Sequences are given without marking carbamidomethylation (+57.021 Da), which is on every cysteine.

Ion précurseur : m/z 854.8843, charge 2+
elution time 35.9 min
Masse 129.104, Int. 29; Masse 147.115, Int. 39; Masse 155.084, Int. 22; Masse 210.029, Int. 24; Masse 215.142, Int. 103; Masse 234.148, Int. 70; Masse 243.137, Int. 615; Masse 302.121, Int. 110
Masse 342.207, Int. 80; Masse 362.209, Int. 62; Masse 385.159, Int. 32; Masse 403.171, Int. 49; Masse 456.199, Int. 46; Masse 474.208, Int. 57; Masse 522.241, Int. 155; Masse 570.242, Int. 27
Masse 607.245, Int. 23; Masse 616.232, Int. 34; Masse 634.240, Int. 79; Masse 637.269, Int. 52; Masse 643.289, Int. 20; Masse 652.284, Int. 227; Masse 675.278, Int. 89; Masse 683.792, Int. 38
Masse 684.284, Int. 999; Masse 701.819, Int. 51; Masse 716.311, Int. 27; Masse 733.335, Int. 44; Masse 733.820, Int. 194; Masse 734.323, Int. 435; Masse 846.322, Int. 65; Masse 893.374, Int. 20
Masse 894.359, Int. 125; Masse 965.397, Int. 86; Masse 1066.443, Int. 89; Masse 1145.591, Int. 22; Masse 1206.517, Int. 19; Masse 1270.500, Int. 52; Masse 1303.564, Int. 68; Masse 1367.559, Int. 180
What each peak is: y_1-H2O (129.104), y_1 (147.115), internal PG (155.084), a_2 (215.142), y_2 (234.148), b_2 (243.137), internal PGM(+15.99) (302.121), b_3 (342.207), y_4 (362.209), internal PGM(+15.99)T (403.171), internal PGM(+15.99)TA (474.208), y_5 (522.241), y_11(2+) (607.245), internal PGM(+15.99)TAC (634.240), y_6 (637.269), y_13-CH4SO(2+) (652.284), y_13-H2O(2+) (675.278), y_13(2+) (684.284), y_14-CH4SO(2+) (701.819), y_7-H2O (716.311), y_14(2+) (733.820), y_7 (734.323), y_8 (894.359), y_9 (965.397), y_10 (1066.443), y_12 (1270.500), y_13-CH4SO (1303.564), y_13 (1367.559)
Assignment: LEVPGM(+15.99)TACPN(+0.98)CGASK (prob. 99%)
Modified residues: oxidation on M6 and deamidation on N11 | Elemental formula: C68H113N19O26S3 | Precursor error: +16.0 ppm | Share of listed intensity explained: 91% | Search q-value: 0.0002 | Source protein: Large ribosomal subunit protein bL32 (rpmF, A0A1D2KPS4) | Measured neutral mass: 1707.754 Da | Residues the ladder does not order: L1-E2, G13-A14

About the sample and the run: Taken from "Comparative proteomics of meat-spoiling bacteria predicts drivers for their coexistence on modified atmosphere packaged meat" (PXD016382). Cleaved with trypsin. MS instrument: Q Exactive HF-X | fragmentation: HCD.